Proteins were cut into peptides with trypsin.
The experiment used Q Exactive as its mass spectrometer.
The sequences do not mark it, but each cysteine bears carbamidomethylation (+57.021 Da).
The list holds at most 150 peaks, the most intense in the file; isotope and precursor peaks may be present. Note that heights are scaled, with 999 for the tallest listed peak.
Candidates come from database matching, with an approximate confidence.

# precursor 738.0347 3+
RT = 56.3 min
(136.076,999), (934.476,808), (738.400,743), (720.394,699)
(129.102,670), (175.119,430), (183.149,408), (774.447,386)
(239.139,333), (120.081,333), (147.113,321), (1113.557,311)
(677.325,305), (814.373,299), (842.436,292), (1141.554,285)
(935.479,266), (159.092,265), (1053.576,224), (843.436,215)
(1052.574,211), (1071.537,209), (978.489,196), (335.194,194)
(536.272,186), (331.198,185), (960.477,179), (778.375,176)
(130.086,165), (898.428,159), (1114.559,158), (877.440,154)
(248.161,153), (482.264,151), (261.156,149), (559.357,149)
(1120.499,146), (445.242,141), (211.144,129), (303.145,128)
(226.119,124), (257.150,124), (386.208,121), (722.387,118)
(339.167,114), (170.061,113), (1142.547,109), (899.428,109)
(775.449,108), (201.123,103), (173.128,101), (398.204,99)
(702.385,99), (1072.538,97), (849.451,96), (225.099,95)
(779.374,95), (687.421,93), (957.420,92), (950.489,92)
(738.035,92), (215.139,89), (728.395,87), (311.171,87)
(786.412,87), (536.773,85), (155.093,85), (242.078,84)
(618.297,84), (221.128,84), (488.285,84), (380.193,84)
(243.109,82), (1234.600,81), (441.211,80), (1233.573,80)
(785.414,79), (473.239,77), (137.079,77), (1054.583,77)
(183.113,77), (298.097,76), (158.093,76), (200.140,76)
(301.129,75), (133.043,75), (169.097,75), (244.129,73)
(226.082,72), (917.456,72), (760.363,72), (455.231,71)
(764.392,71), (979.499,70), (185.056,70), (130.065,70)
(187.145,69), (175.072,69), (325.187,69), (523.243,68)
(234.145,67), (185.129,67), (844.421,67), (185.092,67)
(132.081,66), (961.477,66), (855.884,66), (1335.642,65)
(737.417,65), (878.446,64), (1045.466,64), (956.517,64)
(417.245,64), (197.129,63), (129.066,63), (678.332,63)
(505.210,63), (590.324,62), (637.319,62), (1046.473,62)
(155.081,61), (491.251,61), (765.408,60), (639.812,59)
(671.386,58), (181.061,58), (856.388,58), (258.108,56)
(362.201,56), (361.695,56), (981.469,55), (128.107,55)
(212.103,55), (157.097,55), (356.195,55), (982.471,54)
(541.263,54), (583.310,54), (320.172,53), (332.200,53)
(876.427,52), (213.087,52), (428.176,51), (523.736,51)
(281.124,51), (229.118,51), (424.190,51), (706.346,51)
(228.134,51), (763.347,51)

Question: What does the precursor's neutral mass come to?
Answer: 2211.082 Da, calculated as (m/z − 1.00728) × 3.

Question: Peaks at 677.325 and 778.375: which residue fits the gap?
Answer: The peaks are 101.050 apart, matching threonine (T) with residue mass 101.048.

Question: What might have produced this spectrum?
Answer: YRLEDTVTYHCSQGLTLR
ID confidence: 99%

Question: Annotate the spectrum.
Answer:
175.119  y1
559.357  y5
687.421  y6
774.447  y7
934.476  y8
1071.537  y9
536.272  y9(2+)
1234.600  y10
1335.642  y11
320.172  b2
677.325  b5
339.167  b5(2+)
778.375  b6
877.440  b7
978.489  b8
1141.554  b9
639.812  b10(2+)
763.347  b12(2+)
855.884  b14(2+)
158.093  y1-NH3
917.456  y8-NH3
303.145  b2-NH3
760.363  b6-H2O
960.477  b8-H2O
849.451  a7
950.489  a8
1113.557  a9
738.035  p(3+)
133.043  imm C(cam)
136.076  imm Y
137.079  imm Y M+1
536.773  y9(2+) M+1
678.332  b5 M+1
775.449  y7 M+1
779.374  b6 M+1
856.388  b14(2+) M+1
878.446  b7 M+1
935.479  y8 M+1
961.477  b8-H2O M+1
979.499  b8 M+1
1072.538  y9 M+1
1114.559  a9 M+1

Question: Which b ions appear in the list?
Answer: b2, b5, b6, b7, b8, b9, b10, b12 and b14.